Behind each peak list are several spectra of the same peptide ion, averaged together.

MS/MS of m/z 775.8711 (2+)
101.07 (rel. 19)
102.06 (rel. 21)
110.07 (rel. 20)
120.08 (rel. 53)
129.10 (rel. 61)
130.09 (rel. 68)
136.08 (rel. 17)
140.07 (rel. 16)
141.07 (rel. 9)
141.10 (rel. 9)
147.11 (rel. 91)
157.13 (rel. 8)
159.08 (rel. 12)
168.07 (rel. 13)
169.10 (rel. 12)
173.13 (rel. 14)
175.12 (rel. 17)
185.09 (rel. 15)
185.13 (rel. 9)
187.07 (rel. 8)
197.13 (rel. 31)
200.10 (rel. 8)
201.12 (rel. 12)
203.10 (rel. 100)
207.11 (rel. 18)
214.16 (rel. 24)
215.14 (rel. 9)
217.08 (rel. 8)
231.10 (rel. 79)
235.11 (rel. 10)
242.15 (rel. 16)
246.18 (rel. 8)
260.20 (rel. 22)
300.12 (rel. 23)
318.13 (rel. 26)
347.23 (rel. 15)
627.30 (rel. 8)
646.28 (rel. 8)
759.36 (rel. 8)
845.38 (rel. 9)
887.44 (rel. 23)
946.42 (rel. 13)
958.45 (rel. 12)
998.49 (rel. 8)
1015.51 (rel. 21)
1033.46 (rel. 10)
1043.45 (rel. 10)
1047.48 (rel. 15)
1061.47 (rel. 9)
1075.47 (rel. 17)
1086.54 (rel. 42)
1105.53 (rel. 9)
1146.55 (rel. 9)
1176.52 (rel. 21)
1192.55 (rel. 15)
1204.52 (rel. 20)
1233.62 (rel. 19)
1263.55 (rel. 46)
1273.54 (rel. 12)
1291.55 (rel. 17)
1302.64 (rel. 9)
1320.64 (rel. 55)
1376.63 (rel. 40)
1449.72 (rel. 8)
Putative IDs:
- TESFAQLFEESLK + a sodium ion in place of a proton (+21.982 Da) (site open) (firm)
Organism: Escherichia coli
Identified fragments:
101.07 (rel. 19) = imm(Q)
102.06 (rel. 21) = imm(E)
110.07 (rel. 20) = unassigned
120.08 (rel. 53) = imm(F)
129.10 (rel. 61) = y(1)-H2O
130.09 (rel. 68) = y(1)-NH3
136.08 (rel. 17) = unassigned
140.07 (rel. 16) = unassigned
141.07 (rel. 9) = unassigned
141.10 (rel. 9) = unassigned
147.11 (rel. 91) = y(1)
157.13 (rel. 8) = unassigned
159.08 (rel. 12) = unassigned
168.07 (rel. 13) = unassigned
169.10 (rel. 12) = unassigned
173.13 (rel. 14) = int SL-CO
175.12 (rel. 17) = unassigned
185.09 (rel. 15) = unassigned
185.13 (rel. 9) = unassigned
187.07 (rel. 8) = unassigned
197.13 (rel. 31) = unassigned
200.10 (rel. 8) = int AQ
201.12 (rel. 12) = int SL
203.10 (rel. 100) = a(2)
207.11 (rel. 18) = int SF-CO
214.16 (rel. 24) = int QL-CO
215.14 (rel. 9) = unassigned
217.08 (rel. 8) = int ES
231.10 (rel. 79) = b(2)
235.11 (rel. 10) = int SF
242.15 (rel. 16) = int QL
246.18 (rel. 8) = unassigned
260.20 (rel. 22) = y(2)
300.12 (rel. 23) = b(3)-H2O
318.13 (rel. 26) = b(3)
347.23 (rel. 15) = y(3)
627.30 (rel. 8) = y(5)
646.28 (rel. 8) = unassigned
759.36 (rel. 8) = b(7)-H2O
845.38 (rel. 9) = unassigned
887.44 (rel. 23) = unassigned
946.42 (rel. 13) = unassigned
958.45 (rel. 12) = unassigned
998.49 (rel. 8) = unassigned
1015.51 (rel. 21) = y(8)
1033.46 (rel. 10) = unassigned
1043.45 (rel. 10) = unassigned
1047.48 (rel. 15) = unassigned
1061.47 (rel. 9) = unassigned
1075.47 (rel. 17) = unassigned
1086.54 (rel. 42) = y(9)
1105.53 (rel. 9) = unassigned
1146.55 (rel. 9) = unassigned
1176.52 (rel. 21) = a(10)
1192.55 (rel. 15) = unassigned
1204.52 (rel. 20) = b(10)
1233.62 (rel. 19) = y(10)
1263.55 (rel. 46) = a(11)
1273.54 (rel. 12) = b(11)-H2O
1291.55 (rel. 17) = b(11)
1302.64 (rel. 9) = y(11)-H2O
1320.64 (rel. 55) = y(11)
1376.63 (rel. 40) = unassigned
1449.72 (rel. 8) = unassigned

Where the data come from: Sample from Escherichia coli. Fragmented by HCD.